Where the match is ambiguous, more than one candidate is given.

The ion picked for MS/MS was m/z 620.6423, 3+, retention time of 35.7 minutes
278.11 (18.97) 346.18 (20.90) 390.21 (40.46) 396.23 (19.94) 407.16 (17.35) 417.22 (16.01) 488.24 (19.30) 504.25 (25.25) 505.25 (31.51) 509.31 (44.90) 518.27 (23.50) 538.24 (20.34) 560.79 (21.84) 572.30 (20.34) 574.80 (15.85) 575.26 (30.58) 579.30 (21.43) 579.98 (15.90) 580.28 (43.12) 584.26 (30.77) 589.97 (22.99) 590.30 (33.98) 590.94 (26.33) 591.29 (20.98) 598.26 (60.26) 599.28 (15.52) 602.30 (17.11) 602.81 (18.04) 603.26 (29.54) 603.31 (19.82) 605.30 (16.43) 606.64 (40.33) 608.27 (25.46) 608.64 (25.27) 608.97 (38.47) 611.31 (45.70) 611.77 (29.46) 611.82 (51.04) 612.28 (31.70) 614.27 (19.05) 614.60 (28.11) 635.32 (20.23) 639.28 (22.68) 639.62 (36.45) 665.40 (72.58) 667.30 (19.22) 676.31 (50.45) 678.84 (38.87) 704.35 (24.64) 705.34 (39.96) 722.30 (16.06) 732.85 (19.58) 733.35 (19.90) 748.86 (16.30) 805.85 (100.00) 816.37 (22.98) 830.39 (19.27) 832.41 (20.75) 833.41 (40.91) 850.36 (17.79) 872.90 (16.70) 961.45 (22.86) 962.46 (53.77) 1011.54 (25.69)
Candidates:
1. APQVIGVM(ox)QSQNSSAGNR, probability 90%
Share of listed intensity explained: 21%
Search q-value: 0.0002
Species: Mus musculus
Order not fixed by the main ion series: A1-V4, G6-V7, M8-S13, G16-R18
Labelled peaks:
y3: 346.18
b4: 396.23
y4: 417.22
y5: 504.25
b5: 509.31
y11^2+: 598.26
y12-17^2+: 639.28
b7: 665.40
y13-18^2+: 667.30
y13^2+: 676.31
y14^2+: 732.85
y14^2+ isotope: 733.35

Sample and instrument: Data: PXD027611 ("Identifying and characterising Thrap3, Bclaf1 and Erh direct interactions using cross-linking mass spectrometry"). The sample comes from Mus musculus. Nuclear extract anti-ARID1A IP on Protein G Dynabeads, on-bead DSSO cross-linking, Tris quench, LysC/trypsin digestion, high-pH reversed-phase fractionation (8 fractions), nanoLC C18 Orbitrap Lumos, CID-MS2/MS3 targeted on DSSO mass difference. The sample: strain: mouse embryonic stem cells; material: nuclear extract; treatment: DSSO cross-linking; extract: anti-ARID1A immunoprecipitation, high-pH reversed-phase fractionated. Digestion was done with trypsin. Instrument = Orbitrap Fusion Lumos; fragmentation = CID.